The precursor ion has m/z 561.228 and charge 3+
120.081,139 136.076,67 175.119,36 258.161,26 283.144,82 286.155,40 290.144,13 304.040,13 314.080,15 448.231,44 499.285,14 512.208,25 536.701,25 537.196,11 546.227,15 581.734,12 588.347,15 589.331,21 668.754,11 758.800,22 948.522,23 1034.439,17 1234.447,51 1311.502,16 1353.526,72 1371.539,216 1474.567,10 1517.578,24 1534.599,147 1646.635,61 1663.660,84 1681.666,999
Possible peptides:
1) FYGIEHGGGYDSWR with a calcium ion in place of two protons (+37.947 Da); the site is not settled, probability 40%
2) anything else, probability 60%
Ions assigned: y_1 175.12, y_3 448.23, y_9 1034.44, y_12 1371.54, y_13 1534.60, y_13³⁺ 512.21, b_11 1234.45, y_4-NH3 546.23, y_12-H2O 1353.53, y_13-NH3 1517.58, y_13-H2O²⁺ 758.80, a_2 283.14, p 1681.67, imm. F 120.08, imm. Y 136.08

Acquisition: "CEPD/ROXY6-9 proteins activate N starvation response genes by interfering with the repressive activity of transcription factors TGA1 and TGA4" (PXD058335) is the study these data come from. The sample was obtained from Arabidopsis thaliana. Experimental condition: strain: Col-0; material: root; treatment: biotin 150 µM, 1 h; extract: streptavidin pull-down of biotinylated proteins. Cleavage enzyme: trypsin. The data come from Q Exactive HF. These are deconvoluted peaks, so an ion of higher charge, the precursor included, can appear at its 1+ m/z.